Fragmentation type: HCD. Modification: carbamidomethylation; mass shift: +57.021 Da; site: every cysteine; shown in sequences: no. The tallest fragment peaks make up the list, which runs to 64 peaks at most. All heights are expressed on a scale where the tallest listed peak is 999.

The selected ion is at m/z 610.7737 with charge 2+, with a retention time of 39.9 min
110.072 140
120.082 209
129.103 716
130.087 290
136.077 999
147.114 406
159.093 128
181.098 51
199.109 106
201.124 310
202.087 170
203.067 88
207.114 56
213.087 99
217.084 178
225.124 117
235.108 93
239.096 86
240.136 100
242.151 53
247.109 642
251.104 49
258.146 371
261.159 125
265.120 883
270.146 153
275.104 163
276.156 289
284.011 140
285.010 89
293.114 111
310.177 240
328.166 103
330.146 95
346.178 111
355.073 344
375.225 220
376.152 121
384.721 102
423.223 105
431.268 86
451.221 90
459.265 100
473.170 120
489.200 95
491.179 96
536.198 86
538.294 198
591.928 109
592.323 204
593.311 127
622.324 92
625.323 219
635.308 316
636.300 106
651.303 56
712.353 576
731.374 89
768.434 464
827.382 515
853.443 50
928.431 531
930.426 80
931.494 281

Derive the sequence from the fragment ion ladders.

Precursor m/z 610.7737 at 2+ works out to 1219.533 Da neutral mass.

y series read C-terminus first; origin at water plus a proton (19.018):
y1 147.114: +128.096 = K
y2 276.156: +129.042 = E
y3 375.225: +99.069 = V
y4 538.294: +163.069 = Y
y5 625.323: +87.029 = S
y6 712.353: +87.030 = S
y7 827.382: +115.029 = D
y8 928.431: +101.049 = T
From the end of the y ladder to the whole peptide (MH+): 292.11 = tentatively E + Y, order unknown

That gives [292.11]TDSSYVEK; these steps do not settle the rest.

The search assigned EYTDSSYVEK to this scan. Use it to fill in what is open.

- EY: calculated 292.106, observed 292.11
Whole peptide: calculated 1219.524 Da, measured 1219.533.

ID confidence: 99%
Fragment matches:
mz,ion
129.103,y1-H2O
130.087,y1-NH3
136.077,imm Y
147.114,y1
203.067,internal DS
217.084,internal TD
251.104,internal SY
258.146,y2-H2O
265.120,a2
275.104,b2-H2O
276.156,y2
293.114,b2
375.225,y3
376.152,b3-H2O
491.179,b4-H2O
538.294,y4
625.323,y5
712.353,y6
827.382,y7
928.431,y8